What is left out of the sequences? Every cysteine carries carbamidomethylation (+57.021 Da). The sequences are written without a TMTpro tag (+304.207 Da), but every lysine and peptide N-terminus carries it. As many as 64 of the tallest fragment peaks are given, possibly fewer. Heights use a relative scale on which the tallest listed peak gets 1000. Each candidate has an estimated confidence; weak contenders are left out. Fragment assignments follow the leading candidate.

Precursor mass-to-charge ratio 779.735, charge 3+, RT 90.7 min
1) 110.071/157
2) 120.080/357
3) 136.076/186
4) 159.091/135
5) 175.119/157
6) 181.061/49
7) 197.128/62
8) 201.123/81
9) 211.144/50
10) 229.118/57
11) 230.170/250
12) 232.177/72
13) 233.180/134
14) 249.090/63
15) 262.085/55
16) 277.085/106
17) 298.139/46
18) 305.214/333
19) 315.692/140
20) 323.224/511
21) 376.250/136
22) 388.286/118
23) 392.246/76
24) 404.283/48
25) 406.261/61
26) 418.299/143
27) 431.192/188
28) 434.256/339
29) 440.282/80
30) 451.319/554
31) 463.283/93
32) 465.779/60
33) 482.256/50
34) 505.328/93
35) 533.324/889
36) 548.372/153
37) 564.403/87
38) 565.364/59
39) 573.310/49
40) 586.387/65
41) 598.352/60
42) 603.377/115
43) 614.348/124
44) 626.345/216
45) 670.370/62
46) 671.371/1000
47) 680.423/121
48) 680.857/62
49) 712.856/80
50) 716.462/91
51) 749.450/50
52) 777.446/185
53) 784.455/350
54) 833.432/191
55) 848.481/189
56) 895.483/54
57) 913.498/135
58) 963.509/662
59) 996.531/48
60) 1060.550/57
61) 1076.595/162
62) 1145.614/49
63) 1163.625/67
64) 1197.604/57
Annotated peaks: 120.080: imm F; 197.128: int. VP; 201.123: int. LS; 229.118: int. DL; 249.090: int. M(ox)E-CO; 262.085: int. NM(ox); 277.085: int. M(ox)E; 305.214: intact tag; 406.261: a1; 431.192: int. PFAD; 434.256: b1; 451.319: y1; 505.328: a2; 533.324: b2; 614.348: y2; 671.371: y3; 749.450: a4; 777.446: b4; 784.455: y4; 848.481: b5; 895.483: y5-H2O; 913.498: y5; 963.509: b6; 996.531: y6-CH4SO; 1076.595: b7; 1145.614: b8-H2O; 1163.625: b8; 1197.604: y8-CH4SO
Best hit: EVPFADLSNM(ox)EIGM(diox)K [fairly high]
Theoretical neutral mass: 2336.1889 Da; Intensity explained: 60%; Cleavages seen: 12 of 14; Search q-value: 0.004; Source protein: Scaffold protein ILK (ILK, Q13418); Position in protein: 389-403; Precursor neutral mass: 2336.183 Da; Residues whose order the peaks leave open: P3-F4, N9-M10

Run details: Taxon: Homo sapiens. Proteolysis was carried out with trypsin. Mass spectrometer Orbitrap Exploris 480, fragmentation HCD.